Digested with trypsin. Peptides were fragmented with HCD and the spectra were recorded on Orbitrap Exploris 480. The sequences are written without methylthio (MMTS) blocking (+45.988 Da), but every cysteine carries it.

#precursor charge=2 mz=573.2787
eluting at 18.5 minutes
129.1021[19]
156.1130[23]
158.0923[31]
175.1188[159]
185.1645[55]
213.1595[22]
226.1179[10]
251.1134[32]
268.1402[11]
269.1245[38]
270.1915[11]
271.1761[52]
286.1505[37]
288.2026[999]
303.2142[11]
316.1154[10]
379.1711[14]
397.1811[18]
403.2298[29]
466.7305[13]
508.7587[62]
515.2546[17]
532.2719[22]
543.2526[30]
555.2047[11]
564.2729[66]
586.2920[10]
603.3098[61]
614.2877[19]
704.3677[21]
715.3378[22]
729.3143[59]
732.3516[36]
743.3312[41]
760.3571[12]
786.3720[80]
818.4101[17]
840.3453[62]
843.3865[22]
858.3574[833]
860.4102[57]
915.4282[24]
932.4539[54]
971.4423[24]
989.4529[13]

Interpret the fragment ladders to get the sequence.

The precursor is at m/z 573.2787, its charge is 2+, and its neutral mass is 1144.543 Da.

y fragments, read from the C-terminus, starting with one water and one proton (19.018):
y1 175.1188: +156.1010 = R
y2 288.2026: +113.0838 = L/I
y3 403.2298: +115.0272 = D
y4 532.2719: +129.0421 = E
y5 603.3098: +71.0379 = A
y6 732.3516: +129.0418 = E
y7 860.4102: +128.0586 = Q
Between the last y ion and the whole peptide (MH+): 285.14 = a gap consistent with E + R, or V + W

b ions in order from the N-terminus, measured from a proton (1.007):
b2 286.1505: +285.1432 = a gap consistent with E + R, or V + W
b4 543.2526: +257.1021 = a gap consistent with A + W, or E + Q
b5 614.2877: +71.0351 = A
b6 743.3312: +129.0435 = E
b7 858.3574: +115.0262 = D
b8 971.4423: +113.0849 = L/I
Step from the final b ion to the whole peptide (MH+ - H2O): 156.10 = R

That gives (285.1432 Da)QEAEDLR; these steps do not settle the rest. Leu and Ile weigh the same, so both are written L.

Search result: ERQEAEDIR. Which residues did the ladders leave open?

- ER: calculated 285.144, observed 285.1432
Calculated mass 1144.547 Da; observed 1144.543 Da.

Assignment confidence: 0.99
Fragment ions: 175.12: y1 | 288.20: y2 | 403.23: y3 | 532.27: y4 | 603.31: y5 | 732.35: y6 | 860.41: y7 | 508.76: y8++ | 286.15: b2 | 543.25: b4 | 614.29: b5 | 743.33: b6 | 858.36: b7 | 971.44: b8 | 158.09: y1-NH3 | 270.19: y2-H2O | 271.18: y2-NH3 | 843.39: y7-NH3 | 268.14: b2-H2O | 269.12: b2-NH3 | 397.18: b3-NH3 | 840.35: b7-H2O | 515.25: a4 | 586.29: a5 | 715.34: a6 | 564.27: precursor-H2O++ | 316.12: AED internal